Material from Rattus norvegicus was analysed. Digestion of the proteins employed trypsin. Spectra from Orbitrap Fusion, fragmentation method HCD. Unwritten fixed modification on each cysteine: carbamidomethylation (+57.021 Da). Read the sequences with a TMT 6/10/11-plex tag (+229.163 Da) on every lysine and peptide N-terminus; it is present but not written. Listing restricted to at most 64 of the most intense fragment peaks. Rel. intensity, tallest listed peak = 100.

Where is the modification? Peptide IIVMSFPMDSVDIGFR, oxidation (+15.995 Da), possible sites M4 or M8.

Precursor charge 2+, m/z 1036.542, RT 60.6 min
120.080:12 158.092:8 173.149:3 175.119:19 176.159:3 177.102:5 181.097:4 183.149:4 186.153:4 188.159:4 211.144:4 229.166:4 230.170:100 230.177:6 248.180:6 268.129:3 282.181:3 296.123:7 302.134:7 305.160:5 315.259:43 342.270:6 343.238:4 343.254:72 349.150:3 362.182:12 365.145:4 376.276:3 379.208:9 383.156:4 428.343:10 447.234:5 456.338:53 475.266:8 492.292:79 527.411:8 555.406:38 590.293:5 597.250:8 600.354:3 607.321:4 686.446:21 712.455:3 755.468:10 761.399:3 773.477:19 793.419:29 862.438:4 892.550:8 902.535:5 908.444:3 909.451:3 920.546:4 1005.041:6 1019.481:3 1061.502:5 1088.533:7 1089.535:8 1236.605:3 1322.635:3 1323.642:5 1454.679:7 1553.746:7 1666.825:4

The modification must be on M8, not on M4, to fit b4 at 686.446, b5 at 773.477 and b6 at 920.546. The modification sits at M8, so the peptide is IIVMSFPM[Oxidation]DSVDIGFR.

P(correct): 0.99
Fragment assignments: 175.119 (y1) | 379.208 (y3) | 492.292 (y4) | 607.321 (y5) | 793.419 (y7) | 908.444 (y8) | 343.254 (b1) | 456.338 (b2) | 555.406 (b3) | 686.446 (b4) | 773.477 (b5) | 920.546 (b6) | 158.092 (y1-17) | 305.160 (y2-17) | 362.182 (y3-17) | 475.266 (y4-17) | 590.293 (y5-17) | 1088.533 (y10-64) | 1322.635 (y12-64) | 755.468 (b5-18) | 902.535 (b6-18) | 315.259 (a1) | 428.343 (a2) | 527.411 (a3) | 892.550 (a6) | 302.134 (internal DSV) | 120.080 (immonium F) | 230.170 (tag ion) | 909.451 (y8 isotope) | 1089.535 (y10-64 isotope) | 1323.642 (y12-64 isotope)